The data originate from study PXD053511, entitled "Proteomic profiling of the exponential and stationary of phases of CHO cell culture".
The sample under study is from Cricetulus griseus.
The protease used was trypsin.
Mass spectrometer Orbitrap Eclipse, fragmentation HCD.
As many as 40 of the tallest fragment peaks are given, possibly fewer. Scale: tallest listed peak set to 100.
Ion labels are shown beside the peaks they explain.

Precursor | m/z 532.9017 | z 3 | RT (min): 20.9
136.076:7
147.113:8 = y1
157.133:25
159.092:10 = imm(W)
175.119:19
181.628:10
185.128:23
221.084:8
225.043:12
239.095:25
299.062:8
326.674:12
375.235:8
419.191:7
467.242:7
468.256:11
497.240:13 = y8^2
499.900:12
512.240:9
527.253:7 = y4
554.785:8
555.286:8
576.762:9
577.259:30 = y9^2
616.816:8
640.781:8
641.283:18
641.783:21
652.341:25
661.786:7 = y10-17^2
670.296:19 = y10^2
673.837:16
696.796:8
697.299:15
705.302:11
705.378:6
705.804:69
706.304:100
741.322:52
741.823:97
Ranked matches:
1) EQWC(+57.02)SEHLDHQK (confidence 90%)
Molecular formula: C67H97N21O23S
Monoisotopic mass: 1595.6787 Da
Precursor error: +2.9 ppm
Intensity explained: 12%
Bond coverage: 5 of 11
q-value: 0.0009
Measured neutral mass: 1595.683 Da